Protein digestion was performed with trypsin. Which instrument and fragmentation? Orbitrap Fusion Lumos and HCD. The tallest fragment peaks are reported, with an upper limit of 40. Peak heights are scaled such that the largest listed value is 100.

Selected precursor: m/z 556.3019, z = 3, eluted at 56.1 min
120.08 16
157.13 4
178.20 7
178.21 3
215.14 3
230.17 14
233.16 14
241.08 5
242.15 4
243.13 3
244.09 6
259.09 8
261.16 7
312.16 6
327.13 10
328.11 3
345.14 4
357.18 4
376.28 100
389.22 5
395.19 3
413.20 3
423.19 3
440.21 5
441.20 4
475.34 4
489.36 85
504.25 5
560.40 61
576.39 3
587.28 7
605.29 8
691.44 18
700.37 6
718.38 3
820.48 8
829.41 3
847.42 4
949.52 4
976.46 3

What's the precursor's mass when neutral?
A neutral mass of 1665.884 Da follows from (m/z − 1.00728) × 3.

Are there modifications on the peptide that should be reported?
Yes, the peptide bears a TMT 6/10/11-plex tag on K12.

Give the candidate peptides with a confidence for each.
FLQDTIEEMALK[+229.1629], 99%

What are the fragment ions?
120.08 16 Imm-F
157.13 4 none
178.20 7 none
178.21 3 none
215.14 3 TI internal
230.17 14 intact tag
233.16 14 a2
241.08 5 EE-H2O internal
242.15 4 LQ internal
243.13 3 IE internal
244.09 6 QD internal
259.09 8 EE internal
261.16 7 b2
312.16 6 none
327.13 10 QDT-H2O internal
328.11 3 none
345.14 4 QDT internal
357.18 4 LQD internal
376.28 100 y1
389.22 5 b3
395.19 3 none
413.20 3 none
423.19 3 none
440.21 5 none
441.20 4 none
475.34 4 none
489.36 85 y2
504.25 5 b4
560.40 61 y3
576.39 3 none
587.28 7 b5-H2O
605.29 8 b5
691.44 18 y4
700.37 6 b6-H2O
718.38 3 b6
820.48 8 y5
829.41 3 b7-H2O
847.42 4 b7
949.52 4 y6
976.46 3 b8

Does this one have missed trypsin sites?
There are none.

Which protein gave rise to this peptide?
Mitochondrial proton/calcium exchanger protein (Letm1, Q9Z2I0), residues 262 to 273.

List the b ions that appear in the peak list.
b2, b3, b4, b5, b6, b7 and b8.